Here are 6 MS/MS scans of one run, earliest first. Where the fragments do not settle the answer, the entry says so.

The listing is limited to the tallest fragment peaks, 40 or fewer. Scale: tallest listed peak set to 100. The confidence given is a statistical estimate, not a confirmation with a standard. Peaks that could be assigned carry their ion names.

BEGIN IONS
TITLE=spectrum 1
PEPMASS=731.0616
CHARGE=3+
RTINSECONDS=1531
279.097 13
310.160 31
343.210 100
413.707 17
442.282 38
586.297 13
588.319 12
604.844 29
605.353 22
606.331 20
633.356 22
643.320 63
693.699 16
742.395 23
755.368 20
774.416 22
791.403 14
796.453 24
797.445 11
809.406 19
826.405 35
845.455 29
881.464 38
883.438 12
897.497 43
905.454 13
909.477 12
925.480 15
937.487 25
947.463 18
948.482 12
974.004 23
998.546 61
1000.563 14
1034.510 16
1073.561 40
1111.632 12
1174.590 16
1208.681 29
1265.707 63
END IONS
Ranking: no peptide assigned
Measured neutral mass: 2190.163 Da

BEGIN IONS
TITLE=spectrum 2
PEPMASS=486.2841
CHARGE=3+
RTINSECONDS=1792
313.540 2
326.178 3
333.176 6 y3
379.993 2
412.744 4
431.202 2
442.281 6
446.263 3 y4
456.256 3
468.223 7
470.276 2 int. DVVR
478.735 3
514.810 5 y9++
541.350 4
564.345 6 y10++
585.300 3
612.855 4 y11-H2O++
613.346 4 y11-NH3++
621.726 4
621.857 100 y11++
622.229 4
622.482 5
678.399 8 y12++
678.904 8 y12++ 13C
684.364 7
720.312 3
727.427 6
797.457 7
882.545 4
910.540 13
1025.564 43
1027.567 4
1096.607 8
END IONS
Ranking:
#1 TIDVVRDVLLDAK | almost certain
Modified residues: none | Explained intensity: 51% | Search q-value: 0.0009 | Measured neutral mass: 1455.830 Da

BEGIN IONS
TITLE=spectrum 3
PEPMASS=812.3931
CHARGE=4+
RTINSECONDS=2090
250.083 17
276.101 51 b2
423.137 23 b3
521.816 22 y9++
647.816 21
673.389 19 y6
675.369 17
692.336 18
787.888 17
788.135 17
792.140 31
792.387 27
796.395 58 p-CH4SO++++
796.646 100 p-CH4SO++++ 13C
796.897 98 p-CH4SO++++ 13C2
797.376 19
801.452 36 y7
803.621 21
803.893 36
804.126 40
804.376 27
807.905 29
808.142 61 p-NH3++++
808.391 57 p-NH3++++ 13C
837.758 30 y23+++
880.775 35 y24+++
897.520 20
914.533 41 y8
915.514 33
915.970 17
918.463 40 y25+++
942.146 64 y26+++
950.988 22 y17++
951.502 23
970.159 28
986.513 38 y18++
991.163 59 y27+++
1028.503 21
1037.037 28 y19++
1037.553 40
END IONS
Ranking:
#1 M(ox)QM(ox)ALESVDHTAASIEEEAEKIQANELVK | highly likely
Modified residues: oxidation on M1 and oxidation on M3 | Explained intensity: 63% | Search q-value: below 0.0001 | Measured neutral mass: 3245.543 Da

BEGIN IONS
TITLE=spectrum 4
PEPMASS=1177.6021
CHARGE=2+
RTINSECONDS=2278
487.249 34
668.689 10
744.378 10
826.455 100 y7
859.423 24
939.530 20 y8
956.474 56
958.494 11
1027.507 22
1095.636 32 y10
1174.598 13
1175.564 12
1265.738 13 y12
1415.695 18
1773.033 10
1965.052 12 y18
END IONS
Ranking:
#1 EM(ox)LPLC(cam)EAEGIGVIPWSPLAR | highly likely
Modified residues: oxidation on M2 and carbamidomethylation on C6 | Explained intensity: 45% | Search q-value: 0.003 | Measured neutral mass: 2353.190 Da

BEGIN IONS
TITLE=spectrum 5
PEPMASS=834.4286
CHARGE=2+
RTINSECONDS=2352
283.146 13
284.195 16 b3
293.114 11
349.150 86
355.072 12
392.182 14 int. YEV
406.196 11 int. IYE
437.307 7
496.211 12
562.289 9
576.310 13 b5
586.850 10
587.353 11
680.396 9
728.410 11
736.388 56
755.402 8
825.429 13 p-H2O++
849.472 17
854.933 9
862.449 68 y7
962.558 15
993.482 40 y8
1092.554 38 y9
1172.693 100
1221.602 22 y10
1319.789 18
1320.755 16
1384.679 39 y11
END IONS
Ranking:
#1 VAIYEVMPFWDGLK | highly likely
Modified residues: none | Explained intensity: 39% | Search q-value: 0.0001 | Organism: Myxococcus xanthus | Measured neutral mass: 1666.843 Da
Likely also present: NAYFPLLIPESYLK (2+, m/z 834.45): b3 349.150, y6 736.388, y7 849.472, y8 962.558, y10 1172.693

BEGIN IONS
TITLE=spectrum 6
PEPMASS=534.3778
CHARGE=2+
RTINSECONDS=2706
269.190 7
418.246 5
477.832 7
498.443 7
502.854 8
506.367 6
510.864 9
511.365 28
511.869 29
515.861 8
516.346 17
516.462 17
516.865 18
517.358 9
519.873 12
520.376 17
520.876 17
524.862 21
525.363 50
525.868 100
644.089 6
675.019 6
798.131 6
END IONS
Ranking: no reliable match
Measured neutral mass: 1066.741 Da

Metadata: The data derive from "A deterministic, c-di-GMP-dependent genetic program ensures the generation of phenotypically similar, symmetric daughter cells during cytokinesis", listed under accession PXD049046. Sample species: Myxococcus xanthus. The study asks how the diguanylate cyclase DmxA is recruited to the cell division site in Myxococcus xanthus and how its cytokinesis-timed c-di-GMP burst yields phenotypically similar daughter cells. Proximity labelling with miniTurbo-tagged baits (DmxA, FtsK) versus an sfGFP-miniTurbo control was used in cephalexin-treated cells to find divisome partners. Cells with biotin 100 µM and cephalexin 35 µg/ml for 4 h; RIPA lysis, streptavidin bead enrichment, on-bead trypsin digest, C18 desalting; nanoLC C18 40 min gradient, Orbitrap Exploris 480, data-dependent acquisition. Recorded for this sample: material: cells; treatment: biotin 100 µM and cephalexin 35 µg/ml; time: 4 h; medium: 1% CTT liquid medium; extract: streptavidin enrichment of biotinylated proteins, on-bead tryptic digest. Proteins were subjected to digestion with trypsin. Fragmentation was carried out by HCD, with Orbitrap Exploris 480 as the instrument.